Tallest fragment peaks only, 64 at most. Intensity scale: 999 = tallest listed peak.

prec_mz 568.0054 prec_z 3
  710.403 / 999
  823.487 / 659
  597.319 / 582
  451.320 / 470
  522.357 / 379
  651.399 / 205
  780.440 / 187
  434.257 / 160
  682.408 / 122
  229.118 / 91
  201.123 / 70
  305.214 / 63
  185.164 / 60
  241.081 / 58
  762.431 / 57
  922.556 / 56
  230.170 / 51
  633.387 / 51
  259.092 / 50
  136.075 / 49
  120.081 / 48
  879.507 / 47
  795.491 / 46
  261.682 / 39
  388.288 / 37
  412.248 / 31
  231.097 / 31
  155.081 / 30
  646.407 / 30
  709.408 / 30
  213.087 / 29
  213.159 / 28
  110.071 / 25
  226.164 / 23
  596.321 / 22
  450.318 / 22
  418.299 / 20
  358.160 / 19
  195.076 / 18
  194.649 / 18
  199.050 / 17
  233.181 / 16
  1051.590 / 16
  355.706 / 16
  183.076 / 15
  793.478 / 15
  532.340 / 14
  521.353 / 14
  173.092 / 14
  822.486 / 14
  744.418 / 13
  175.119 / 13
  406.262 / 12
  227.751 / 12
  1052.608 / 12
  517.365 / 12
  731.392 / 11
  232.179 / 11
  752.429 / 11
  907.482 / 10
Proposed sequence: [TMTpro]-EYILVEEAK[TMTpro]
Estimated probability: 0.90
Calculated mass: 1700.9846 Da | Mass error: +5.7 ppm | Backbone bonds with an ion: 8 of 8 | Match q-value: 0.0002 | Source protein: Prolyl 4-hydroxylase subunit alpha-2 (P4HA2, O15460) | Residues: 46-54 | Precursor neutral mass: 1700.994 Da | Residues whose order the peaks leave open: none
Fragment matches: imm(Y) = 136.08, int LV-CO = 185.16, int VE-CO = 201.12, int LV = 213.16, y1^2 = 226.16, int VE = 229.12, int EE-CO = 231.10, int EE-H2O = 241.08, int EE = 259.09, y2^2 = 261.68, cleaved tag = 305.21, int VEE = 358.16, a1 = 406.26, b1 = 434.26, y1 = 451.32, y2 = 522.36, b2 = 597.32, y3-H2O = 633.39, y3 = 651.40, a3 = 682.41, b3 = 710.40, y4-H2O = 762.43, y4 = 780.44, a4 = 795.49, b4 = 823.49, y5 = 879.51, b5 = 922.56, b6 = 1051.59

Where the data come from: The biological material was derived from Homo sapiens. Conditions of this sample: material: cells. The enzyme used for digestion was trypsin. Ions fragmented via HCD.